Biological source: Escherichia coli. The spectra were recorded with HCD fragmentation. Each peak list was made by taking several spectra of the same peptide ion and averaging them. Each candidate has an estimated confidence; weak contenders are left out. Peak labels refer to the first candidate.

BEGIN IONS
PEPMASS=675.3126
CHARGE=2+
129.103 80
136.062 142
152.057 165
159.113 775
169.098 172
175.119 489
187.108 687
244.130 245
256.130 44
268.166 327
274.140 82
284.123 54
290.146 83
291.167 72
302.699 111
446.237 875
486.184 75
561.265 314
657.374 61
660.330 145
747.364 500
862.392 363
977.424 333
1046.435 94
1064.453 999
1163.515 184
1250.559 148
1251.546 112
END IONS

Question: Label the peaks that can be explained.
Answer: 159.113 a2, 169.098 b2-18, 175.119 y1, 187.108 b2, 256.130 internal SVS-18, 268.166 b3-18, 274.140 internal SVS, 290.146 y2, 446.237 y4, 561.265 y5, 660.330 y6, 747.364 y7, 862.392 y8, 977.424 y9, 1046.435 y10-18, 1064.453 y10, 1163.515 y11, 1250.559 y12, 1251.546 y12 M+1

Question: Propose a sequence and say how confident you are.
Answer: VSVSDDSVDGVDR
Match confidence: very strong, 99%

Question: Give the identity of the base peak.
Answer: mz=1064.453; ion=y10; description=the last 10 residues (SDDSVDGVDR), charge 1+

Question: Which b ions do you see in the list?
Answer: b2.